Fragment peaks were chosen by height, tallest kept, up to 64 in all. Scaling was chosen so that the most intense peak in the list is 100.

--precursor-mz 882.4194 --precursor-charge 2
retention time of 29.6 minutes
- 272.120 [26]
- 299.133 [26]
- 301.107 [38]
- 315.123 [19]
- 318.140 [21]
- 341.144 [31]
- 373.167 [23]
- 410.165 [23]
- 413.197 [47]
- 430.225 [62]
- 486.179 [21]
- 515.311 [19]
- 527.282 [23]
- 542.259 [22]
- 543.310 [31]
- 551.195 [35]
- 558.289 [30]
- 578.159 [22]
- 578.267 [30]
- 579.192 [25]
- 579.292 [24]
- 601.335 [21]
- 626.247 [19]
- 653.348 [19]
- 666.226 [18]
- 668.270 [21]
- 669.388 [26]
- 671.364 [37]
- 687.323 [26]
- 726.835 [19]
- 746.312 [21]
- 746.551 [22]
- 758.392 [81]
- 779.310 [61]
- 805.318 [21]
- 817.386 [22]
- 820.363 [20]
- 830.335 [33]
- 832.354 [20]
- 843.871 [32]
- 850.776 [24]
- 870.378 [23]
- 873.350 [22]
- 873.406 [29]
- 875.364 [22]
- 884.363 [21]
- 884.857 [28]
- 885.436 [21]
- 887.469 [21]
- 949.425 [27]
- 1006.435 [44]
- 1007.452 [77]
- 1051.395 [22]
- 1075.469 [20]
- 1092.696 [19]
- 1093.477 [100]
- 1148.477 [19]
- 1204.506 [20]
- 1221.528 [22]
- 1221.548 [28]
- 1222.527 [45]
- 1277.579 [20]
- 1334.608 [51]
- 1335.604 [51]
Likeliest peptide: SQTIIQSGAVIDC[+57.0215]EDK
Confidence in the match: fairly confident, 90%
Other candidates: none found
PTMs: carbamidomethylation on C13
Chemical formula: C72H122N20O29S
Explained intensity: 41%
Neutral mass: 1762.824 Da
Fragment matches:
- 272.120 [26] n/a
- 299.133 [26] b3-H2O
- 301.107 [38] n/a
- 315.123 [19] n/a
- 318.140 [21] n/a
- 341.144 [31] n/a
- 373.167 [23] y3-H2O
- 410.165 [23] n/a
- 413.197 [47] b4-NH3
- 430.225 [62] b4
- 486.179 [21] n/a
- 515.311 [19] a5
- 527.282 [23] n/a
- 542.259 [22] n/a
- 543.310 [31] b5
- 551.195 [35] n/a
- 558.289 [30] n/a
- 578.159 [22] n/a
- 578.267 [30] n/a
- 579.192 [25] n/a
- 579.292 [24] n/a
- 601.335 [21] n/a
- 626.247 [19] n/a
- 653.348 [19] b6-H2O
- 666.226 [18] y5
- 668.270 [21] n/a
- 669.388 [26] n/a
- 671.364 [37] b6
- 687.323 [26] n/a
- 726.835 [19] n/a
- 746.312 [21] n/a
- 746.551 [22] n/a
- 758.392 [81] b7
- 779.310 [61] y6
- 805.318 [21] n/a
- 817.386 [22] n/a
- 820.363 [20] n/a
- 830.335 [33] n/a
- 832.354 [20] n/a
- 843.871 [32] n/a
- 850.776 [24] n/a
- 870.378 [23] n/a
- 873.350 [22] n/a
- 873.406 [29] p-H2O^2
- 875.364 [22] n/a
- 884.363 [21] n/a
- 884.857 [28] n/a
- 885.436 [21] n/a
- 887.469 [21] n/a
- 949.425 [27] y8
- 1006.435 [44] y9
- 1007.452 [77] n/a
- 1051.395 [22] n/a
- 1075.469 [20] y10-H2O
- 1092.696 [19] n/a
- 1093.477 [100] y10
- 1148.477 [19] n/a
- 1204.506 [20] y11-NH3
- 1221.528 [22] n/a
- 1221.548 [28] y11
- 1222.527 [45] n/a
- 1277.579 [20] n/a
- 1334.608 [51] y12
- 1335.604 [51] y12 isotope

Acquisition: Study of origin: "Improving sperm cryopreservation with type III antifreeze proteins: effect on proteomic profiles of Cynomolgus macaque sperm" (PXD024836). Sample conditions: organism: Macaca fascicularis; material: sperm. Protein digestion was performed with trypsin. Instrument = timsTOF Pro.